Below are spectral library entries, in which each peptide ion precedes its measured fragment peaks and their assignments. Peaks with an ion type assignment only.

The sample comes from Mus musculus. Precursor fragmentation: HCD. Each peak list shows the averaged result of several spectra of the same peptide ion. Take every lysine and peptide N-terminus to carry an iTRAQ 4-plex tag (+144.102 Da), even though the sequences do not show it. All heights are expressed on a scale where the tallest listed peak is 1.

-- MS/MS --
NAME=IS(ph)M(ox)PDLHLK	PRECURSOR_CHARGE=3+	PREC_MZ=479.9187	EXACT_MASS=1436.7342
M/Z | abundance | Ion
--- | --- | ---
110.0710 | 0.623 | immonium H
145.1060 | 0.071 | intact tag
213.0866 | 0.078 | int(PD)
223.1546 | 0.103 | int(LH-CO)
230.1987 | 0.029 | a1
251.1496 | 0.220 | int(LH)
258.1935 | 0.067 | b1
271.1825 | 0.654 | y3++
291.2142 | 0.453 | y1
327.2153 | 0.105 | b2-H3PO4
327.7243 | 0.433 | y4++
404.2988 | 1.000 | y2
433.7637 | 0.106 | y6++
447.2578 | 0.276 | parent-H3PO4+++
458.5856 | 0.266 | parent-CH4SO+++
468.7408 | 0.027 | b7-H3PO4++
541.3572 | 0.223 | y3
541.7934 | 0.051 | y8-H3PO4++
654.4406 | 0.053 | y4
686.3299 | 0.188 | b5-H3PO4
720.3055 | 0.140 | b5-CH4SO
784.3061 | 0.097 | b5
799.4117 | 0.068 | b6-H3PO4
833.3936 | 0.049 | b6-CH4SO
866.5172 | 0.044 | y6
897.3844 | 0.051 | b6
Match probability: 0.99